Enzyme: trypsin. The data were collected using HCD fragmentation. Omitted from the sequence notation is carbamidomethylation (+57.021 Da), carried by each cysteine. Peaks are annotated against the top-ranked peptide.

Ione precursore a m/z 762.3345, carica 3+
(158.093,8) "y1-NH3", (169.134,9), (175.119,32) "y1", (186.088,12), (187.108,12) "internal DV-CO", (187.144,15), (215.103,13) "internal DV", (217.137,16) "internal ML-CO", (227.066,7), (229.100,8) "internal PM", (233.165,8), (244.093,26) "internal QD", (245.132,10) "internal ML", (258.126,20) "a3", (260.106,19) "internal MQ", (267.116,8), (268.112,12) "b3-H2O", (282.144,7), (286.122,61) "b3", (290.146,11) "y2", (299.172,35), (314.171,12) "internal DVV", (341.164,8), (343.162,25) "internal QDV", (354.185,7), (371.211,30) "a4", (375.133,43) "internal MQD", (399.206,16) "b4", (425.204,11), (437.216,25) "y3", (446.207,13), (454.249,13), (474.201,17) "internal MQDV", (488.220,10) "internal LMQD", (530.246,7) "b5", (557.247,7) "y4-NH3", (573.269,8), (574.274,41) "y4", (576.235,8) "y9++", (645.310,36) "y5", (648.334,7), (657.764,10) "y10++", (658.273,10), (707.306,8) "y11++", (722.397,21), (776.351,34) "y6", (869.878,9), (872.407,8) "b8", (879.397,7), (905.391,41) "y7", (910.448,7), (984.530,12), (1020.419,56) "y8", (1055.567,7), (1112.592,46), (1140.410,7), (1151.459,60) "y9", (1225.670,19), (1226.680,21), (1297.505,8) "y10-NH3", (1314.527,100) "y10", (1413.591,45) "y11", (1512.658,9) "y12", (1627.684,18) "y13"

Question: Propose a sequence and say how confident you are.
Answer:
1. GPMLMQDVVYMDEMAHFDR - 0.99